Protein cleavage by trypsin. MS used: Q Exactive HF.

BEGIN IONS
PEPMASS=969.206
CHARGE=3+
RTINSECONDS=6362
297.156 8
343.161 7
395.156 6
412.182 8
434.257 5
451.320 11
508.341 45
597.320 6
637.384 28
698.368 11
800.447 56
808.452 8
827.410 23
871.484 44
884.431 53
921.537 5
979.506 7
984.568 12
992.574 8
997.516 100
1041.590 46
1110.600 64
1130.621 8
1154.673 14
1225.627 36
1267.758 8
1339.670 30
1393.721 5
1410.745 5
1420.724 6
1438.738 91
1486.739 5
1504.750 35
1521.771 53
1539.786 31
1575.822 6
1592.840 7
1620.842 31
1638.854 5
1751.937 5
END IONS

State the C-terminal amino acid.
Lysine [K].

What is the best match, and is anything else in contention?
{"(tmtpro)-EYTEGLLDNVTVLIGIAYEGK(tmtpro)": "firm, 99%"}

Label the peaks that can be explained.
997.516 (b(6)), 1438.738 (b(10)), 1110.600 (b(7)), 800.447 (y(4)), 884.431 (b(5)), 1521.771 (b(11)-H2O), 1041.590 (y(7)), 508.341 (y(2)), 871.484 (y(5)), 1225.627 (b(8)), 1620.842 (b(12)-H2O), 1539.786 (b(11)), 1339.670 (b(9)), 637.384 (y(3)), 827.410 (b(4)), 1154.673 (y(8)), 984.568 (y(6)), 451.320 (y(1)), 698.368 (b(3)), 1267.758 (y(9)), 343.161 (internal LDN), 979.506 (b(6)-H2O), 597.320 (b(2)), 1420.724 (b(10)-H2O), 1638.854 (b(12)), 1751.937 (b(13)), 1410.745 (a(10)), 434.257 (b(1))

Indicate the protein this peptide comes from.
3'(2'),5'-bisphosphate nucleotidase 1 (Bpnt1, Q9Z1N4), residues 124 to 144.

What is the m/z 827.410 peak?
At m/z 827.410: b(4), corresponding to the first 4 residues (EYTE), charge 1+.